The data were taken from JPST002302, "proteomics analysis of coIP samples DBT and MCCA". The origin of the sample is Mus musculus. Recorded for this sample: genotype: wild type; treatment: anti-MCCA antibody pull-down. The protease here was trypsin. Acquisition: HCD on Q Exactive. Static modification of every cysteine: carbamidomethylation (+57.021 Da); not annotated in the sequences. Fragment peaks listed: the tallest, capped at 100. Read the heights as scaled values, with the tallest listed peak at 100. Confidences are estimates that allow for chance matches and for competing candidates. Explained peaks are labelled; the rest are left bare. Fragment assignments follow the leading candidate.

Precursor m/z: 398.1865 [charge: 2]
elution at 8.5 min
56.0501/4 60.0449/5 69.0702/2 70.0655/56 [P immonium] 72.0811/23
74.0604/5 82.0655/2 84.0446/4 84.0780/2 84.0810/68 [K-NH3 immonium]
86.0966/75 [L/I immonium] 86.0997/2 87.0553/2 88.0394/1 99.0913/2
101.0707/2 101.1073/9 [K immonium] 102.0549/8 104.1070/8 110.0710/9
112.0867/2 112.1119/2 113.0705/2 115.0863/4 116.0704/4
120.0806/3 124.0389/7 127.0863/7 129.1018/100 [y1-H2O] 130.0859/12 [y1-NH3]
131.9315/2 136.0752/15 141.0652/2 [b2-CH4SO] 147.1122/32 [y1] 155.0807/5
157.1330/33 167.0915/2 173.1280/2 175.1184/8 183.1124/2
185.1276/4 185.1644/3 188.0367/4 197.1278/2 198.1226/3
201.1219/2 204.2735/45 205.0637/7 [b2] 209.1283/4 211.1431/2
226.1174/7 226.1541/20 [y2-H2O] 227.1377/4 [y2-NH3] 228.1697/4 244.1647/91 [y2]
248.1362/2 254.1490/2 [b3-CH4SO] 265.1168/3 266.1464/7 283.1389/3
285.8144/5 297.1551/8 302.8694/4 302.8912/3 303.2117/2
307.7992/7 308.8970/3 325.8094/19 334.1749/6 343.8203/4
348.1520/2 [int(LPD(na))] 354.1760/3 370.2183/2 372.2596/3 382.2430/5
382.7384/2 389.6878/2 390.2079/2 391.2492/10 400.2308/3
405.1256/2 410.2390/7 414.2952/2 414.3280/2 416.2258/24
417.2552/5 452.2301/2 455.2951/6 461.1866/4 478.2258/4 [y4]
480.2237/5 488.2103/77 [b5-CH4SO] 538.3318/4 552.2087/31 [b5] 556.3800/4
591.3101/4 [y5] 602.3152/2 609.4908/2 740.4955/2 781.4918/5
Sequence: GM(ox)LPDPK with a sodium ion in place of a proton (+21.982 Da) (unlocalised) (confidence 0.90)
Observed mass: 794.358 Da